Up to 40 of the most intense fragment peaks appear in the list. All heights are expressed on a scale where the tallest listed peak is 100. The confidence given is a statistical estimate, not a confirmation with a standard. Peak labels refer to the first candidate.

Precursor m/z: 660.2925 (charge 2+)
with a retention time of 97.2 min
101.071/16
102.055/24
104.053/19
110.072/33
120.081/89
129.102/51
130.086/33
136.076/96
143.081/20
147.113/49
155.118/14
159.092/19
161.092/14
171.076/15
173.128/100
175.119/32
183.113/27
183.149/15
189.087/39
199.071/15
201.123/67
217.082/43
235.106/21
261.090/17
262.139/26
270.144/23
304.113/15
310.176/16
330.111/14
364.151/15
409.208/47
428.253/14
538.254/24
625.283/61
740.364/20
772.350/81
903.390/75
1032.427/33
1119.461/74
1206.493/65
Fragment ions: 147.113 [y1]; 262.139 [y2]; 409.208 [y3]; 538.254 [y4]; 625.283 [y5]; 772.350 [y6]; 903.390 [y7]; 1032.427 [y8]; 1119.461 [y9]; 1206.493 [y10]; 201.123 [b2]; 129.102 [y1-18]; 130.086 [y1-17]; 183.113 [b2-18]; 270.144 [b3-18]; 173.128 [a2]; 189.087 [internal SE-28]; 199.071 [internal SE-18]; 217.082 [internal SE]; 235.106 [internal FS]; 261.090 [internal EM]; 304.113 [internal SSE]; 364.151 [internal FSE]; 102.055 [immonium E]; 104.053 [immonium M]; 120.081 [immonium F]
Best hit: LSSEMFSEFDK
How sure: 99%
Modifications: none | Monoisotopic mass: 1318.5751 Da | Error: -3.5 ppm | Matched intensity: 77% | Backbone bonds with an ion: 10 of 10 | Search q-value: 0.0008 | Species: Homo sapiens | Measured neutral mass: 1318.570 Da | Cleavage: one end was not made by the enzyme

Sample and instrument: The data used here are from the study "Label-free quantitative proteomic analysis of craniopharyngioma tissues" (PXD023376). The sample was taken from Homo sapiens. Label-free proteomic comparison of the two craniopharyngioma subtypes, adamantinomatous (ACP) and papillary (PCP), using frozen tumor tissue. Six ACP and six PCP tumors were each analysed by single-run LC-MS/MS to find subtype-associated protein changes. Conditions of this sample: material: tumor tissue; clinical group: adamantinomatous craniopharyngioma. Proteins were subjected to digestion with trypsin. Instrument = Q Exactive Plus; fragmentation = HCD.